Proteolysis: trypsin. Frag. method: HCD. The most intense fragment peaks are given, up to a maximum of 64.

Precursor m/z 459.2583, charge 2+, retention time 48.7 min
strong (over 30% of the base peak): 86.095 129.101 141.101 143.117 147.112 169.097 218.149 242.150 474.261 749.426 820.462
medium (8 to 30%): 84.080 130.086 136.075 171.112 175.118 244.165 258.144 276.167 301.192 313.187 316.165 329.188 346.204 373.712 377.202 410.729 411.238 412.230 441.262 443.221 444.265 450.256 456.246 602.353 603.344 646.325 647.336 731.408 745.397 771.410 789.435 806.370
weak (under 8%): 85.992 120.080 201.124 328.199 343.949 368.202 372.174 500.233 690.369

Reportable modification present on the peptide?
No modification to report.

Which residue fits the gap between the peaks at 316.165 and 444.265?
The step is 128.100; lysine (K) has residue mass 128.095 and matches it.

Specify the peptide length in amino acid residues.
Peptide length = 8 residues.

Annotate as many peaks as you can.
mz,ion
147.112,y1 +K
377.202,y3 +TE
474.261,y4 +P
602.353,y5 +K
749.426,y6 +F
820.462,y7 +A
410.729,y7 2+
169.097,b2 +PA
316.165,b3 +F
444.265,b4 +K
771.410,b7 +PTE
130.086,y1-NH3
258.144,y2-H2O
456.246,y4-H2O
731.408,y6-H2O
141.101,a2
450.256,precursor-H2O 2+
84.080,imm K-NH3
120.080,imm F

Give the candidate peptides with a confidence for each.
PAFKPTEK
Confidence: 0.99

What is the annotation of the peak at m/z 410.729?
m/z 410.729 represents y7 2+, namely the last 7 residues (AFKPTEK), charge 2+.

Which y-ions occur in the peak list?
y1, y3, y4, y5, y6 and y7.

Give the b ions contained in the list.
b2, b3, b4 and b7.